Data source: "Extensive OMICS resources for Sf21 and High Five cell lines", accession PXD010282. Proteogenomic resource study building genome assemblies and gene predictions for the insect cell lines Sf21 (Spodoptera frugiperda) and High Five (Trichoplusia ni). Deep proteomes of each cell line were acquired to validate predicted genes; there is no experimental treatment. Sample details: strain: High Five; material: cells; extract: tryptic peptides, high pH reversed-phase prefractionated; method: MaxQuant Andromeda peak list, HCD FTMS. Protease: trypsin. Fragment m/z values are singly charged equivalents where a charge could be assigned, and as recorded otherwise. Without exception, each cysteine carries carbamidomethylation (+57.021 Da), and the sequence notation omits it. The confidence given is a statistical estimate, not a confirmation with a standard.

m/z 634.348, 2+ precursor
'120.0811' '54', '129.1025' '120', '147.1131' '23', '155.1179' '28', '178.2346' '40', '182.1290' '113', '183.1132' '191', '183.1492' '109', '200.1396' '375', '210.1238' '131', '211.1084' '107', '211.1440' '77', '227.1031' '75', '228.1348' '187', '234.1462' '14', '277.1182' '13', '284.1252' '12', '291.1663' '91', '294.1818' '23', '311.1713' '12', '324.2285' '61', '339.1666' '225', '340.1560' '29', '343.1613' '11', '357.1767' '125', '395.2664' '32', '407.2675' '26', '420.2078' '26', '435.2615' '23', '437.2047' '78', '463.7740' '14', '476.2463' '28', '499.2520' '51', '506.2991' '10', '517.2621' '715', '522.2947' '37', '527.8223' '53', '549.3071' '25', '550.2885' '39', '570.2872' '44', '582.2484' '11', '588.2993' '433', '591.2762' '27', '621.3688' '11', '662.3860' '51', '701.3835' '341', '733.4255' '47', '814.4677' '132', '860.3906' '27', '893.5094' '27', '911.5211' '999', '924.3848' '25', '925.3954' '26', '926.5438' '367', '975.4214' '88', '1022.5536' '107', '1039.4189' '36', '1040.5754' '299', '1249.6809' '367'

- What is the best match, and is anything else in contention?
  QVEPLLAPEGSK
Confidence in the match: 99%

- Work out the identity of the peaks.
  129.1025: y1-H2O, 147.1131: y1, 183.1492: int PL-CO, 200.1396: a2, 210.1238: b2-H2O, 211.1084: b2-NH3, 211.1440: int PL, 227.1031: int EP, 228.1348: b2, 234.1462: y2, 284.1252: int PEG, 291.1663: y3, 324.2285: int PLL, 339.1666: b3-H2O, 357.1767: b3, 395.2664: int PLLA, 420.2078: y4, 437.2047: b4-NH3, 499.2520: y5-H2O, 517.2621: y5, 549.3071: b5-H2O, 550.2885: b5-NH3, 570.2872: y6-H2O, 588.2993: y6, 662.3860: b6-H2O, 701.3835: y7, 733.4255: b7-H2O, 814.4677: y8, 893.5094: y9-H2O, 911.5211: y9, 1022.5536: y10-H2O